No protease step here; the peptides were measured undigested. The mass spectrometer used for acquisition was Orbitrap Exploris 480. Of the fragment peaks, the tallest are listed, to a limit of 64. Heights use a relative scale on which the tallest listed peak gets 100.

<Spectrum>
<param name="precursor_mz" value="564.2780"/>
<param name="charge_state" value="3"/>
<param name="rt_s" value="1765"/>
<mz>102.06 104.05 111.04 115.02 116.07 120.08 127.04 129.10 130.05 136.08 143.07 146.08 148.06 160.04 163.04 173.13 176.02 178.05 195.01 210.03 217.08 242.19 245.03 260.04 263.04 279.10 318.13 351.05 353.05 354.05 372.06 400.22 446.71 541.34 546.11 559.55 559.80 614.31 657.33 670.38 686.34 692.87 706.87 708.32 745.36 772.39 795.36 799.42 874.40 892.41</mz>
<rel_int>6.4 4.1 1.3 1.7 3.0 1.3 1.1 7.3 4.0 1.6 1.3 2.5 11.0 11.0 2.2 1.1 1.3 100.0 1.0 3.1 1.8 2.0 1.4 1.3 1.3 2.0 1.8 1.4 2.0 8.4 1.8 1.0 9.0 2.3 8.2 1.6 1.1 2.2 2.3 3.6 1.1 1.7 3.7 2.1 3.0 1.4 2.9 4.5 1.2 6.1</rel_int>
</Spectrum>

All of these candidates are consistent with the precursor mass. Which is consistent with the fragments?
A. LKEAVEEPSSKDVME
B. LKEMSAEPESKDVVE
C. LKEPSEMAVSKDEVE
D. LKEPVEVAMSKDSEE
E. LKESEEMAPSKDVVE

A
Matched b and y fragment ions: 14 for A, 3 for B, 3 for C, 3 for D and 3 for E.

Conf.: 99%
Peak identities: {"148.06": "y1", "446.71": "y8^2", "102.06": "E immonium", "892.41": "y8", "799.42": "b7", "104.05": "M immonium", "130.05": "y1-18", "706.87": "b13^2", "670.38": "b6", "795.36": "y7", "657.33": "b12^2", "541.34": "b5", "614.31": "int PSSKDV", "708.32": "y6", "279.10": "y2", "242.19": "b2", "772.39": "b14^2", "874.40": "y8-18", "400.22": "b7^2"}